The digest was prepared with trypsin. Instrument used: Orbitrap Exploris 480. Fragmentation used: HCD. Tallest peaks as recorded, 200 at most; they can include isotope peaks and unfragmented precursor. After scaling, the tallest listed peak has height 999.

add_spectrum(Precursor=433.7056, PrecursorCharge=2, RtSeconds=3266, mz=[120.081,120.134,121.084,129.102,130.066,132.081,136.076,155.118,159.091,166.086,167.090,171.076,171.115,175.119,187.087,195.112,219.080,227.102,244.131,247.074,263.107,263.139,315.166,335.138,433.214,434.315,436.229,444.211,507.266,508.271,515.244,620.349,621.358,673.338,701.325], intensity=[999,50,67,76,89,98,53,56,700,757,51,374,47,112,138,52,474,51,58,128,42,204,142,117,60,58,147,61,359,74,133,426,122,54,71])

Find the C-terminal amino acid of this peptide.
Phenylalanine, F.

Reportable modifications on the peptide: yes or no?
Nope.

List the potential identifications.
  KDAEAWF (0.95)

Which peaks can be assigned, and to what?
Imm-F	120.081
Imm-F 13C	121.084
Imm-W	159.091
y1+	166.086
y1+ 13C	167.090
b2-NH3+	227.102
b2+	244.131
b3+	315.166
b4+	444.211
b5+	515.244
b6+	701.325